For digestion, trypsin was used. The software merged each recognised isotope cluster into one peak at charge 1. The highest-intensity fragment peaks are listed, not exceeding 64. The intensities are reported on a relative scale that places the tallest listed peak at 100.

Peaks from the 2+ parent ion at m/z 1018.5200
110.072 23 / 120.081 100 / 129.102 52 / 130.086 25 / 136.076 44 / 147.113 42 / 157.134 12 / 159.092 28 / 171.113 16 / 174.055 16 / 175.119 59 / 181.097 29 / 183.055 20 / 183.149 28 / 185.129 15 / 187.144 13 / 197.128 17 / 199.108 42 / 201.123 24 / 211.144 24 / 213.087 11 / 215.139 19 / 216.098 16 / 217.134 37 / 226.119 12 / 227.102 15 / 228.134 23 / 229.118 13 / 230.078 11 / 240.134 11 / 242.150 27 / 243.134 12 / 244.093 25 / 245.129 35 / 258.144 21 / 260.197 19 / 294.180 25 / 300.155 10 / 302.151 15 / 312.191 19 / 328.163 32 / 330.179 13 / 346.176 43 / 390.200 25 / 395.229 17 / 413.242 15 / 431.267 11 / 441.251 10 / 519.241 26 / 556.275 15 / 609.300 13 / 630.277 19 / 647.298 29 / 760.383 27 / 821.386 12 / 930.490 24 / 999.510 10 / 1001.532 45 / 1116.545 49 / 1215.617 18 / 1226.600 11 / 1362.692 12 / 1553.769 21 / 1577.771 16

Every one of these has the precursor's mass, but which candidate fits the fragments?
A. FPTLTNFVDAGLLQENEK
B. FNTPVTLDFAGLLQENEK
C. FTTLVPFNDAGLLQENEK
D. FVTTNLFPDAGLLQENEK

A, namely FPTLTNFVDAGLLQENEK. Matching b and y ions: 13 for A, 7 for B, 8 for C and 8 for D.

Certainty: 99%
Peak assignments: 120.08 imm(F) | 129.10 y1-H2O | 1116.55 y10 | 1001.53 y9 | 346.18 b3 | 147.11 y1 | 199.11 PT internal | 217.13 a2 | 245.13 b2 | 328.16 b3-H2O | 181.10 PT-H2O internal | 647.30 y5 | 242.15 LQ internal | 760.38 y6 | 519.24 y4 | 390.20 y3 | 294.18 PTL-H2O internal | 244.09 EN internal | 130.09 y1-NH3 | 930.49 y8 | 258.14 y2-H2O | 630.28 y5-NH3 | 215.14 TL internal | 312.19 PTL internal | 1215.62 y11 | 197.13 TL-H2O internal | 1577.77 y14 | 171.11 GL internal | 216.10 TN internal | 413.24 PTLT internal | 187.14 TL-CO internal | 1362.69 y12 | 441.25 b4-H2O